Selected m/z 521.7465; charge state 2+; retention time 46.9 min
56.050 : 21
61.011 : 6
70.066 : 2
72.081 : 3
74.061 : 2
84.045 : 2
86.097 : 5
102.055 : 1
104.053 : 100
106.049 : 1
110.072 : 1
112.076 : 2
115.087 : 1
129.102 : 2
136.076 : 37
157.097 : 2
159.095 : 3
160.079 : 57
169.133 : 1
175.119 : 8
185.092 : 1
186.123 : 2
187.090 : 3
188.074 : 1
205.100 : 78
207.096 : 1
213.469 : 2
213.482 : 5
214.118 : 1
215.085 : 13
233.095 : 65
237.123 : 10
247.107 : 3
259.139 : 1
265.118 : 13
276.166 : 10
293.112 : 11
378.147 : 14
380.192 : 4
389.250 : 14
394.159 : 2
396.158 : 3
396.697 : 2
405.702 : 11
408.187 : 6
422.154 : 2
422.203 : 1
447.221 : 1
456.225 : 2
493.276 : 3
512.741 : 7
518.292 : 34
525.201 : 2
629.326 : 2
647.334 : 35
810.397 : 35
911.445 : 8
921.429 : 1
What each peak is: 104.053 [immonium M], 205.100 [a_2], 233.095 [b_2], 136.076 [immonium Y], 647.334 [y_5], 810.397 [y_6], 518.292 [y_4], 389.250 [y_3], 378.147 [b_3-H2O], 215.085 [b_2-H2O], 265.118 [internal-TY], 293.112 [internal-YE], 405.702 [y_6++], 237.123 [internal-TY-CO], 276.166 [y_2], 175.119 [y_1], 911.445 [y_7], 512.741 [precursor-H2O++], 86.097 [immonium L/I], 396.158 [b_3], 247.107 [internal-TY-H2O], 456.225 [y_7++], 422.154 [internal-YEE], 629.326 [y_5-H2O], 74.061 [immonium T], 84.045 [immonium E-H2O], 525.201 [b_4], 394.159 [internal-TYE], 396.697 [y_6-H2O++], 447.221 [y_7-H2O++], 259.139 [y_2-NH3], 102.055 [immonium E]
Top candidate: MTYEEITR
Match confidence: 99%
Mods: none
Matched intensity: 80%
Protein's organism: Cryptococcus neoformans
Precursor neutral mass: 1041.478 Da

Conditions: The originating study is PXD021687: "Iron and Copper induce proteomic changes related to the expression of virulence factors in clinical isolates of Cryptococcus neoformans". Species sampled: Cryptococcus neoformans VNI. Recorded for this sample: strain: clinical isolate 2807 (VNI); material: cytoplasmic protein extract of yeast cells; medium: minimal medium. Proteins were digested with trypsin. MS/MS acquired on Q Exactive HF.